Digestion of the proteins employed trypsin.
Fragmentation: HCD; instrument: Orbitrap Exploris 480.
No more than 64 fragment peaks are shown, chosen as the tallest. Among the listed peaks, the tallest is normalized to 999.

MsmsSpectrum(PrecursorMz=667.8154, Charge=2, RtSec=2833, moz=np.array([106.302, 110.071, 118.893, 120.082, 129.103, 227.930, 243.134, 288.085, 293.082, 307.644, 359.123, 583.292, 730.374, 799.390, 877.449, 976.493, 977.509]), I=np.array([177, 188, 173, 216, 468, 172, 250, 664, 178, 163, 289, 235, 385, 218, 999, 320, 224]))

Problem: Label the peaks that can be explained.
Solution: 877.449 y6 | 288.085 b3 | 730.374 y5 | 976.493 y7 | 359.123 b4 | 583.292 y4 | 120.082 imm. F

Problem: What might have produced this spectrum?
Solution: DGDAVFFFNFR
Estimated confidence: 99%
Alternatives: none in contention

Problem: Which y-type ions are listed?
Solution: y4, y5, y6 and y7.

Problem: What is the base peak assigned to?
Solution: The peak at m/z 877.449 belongs to y6, i.e. the last 6 residues (FFFNFR), charge 1+.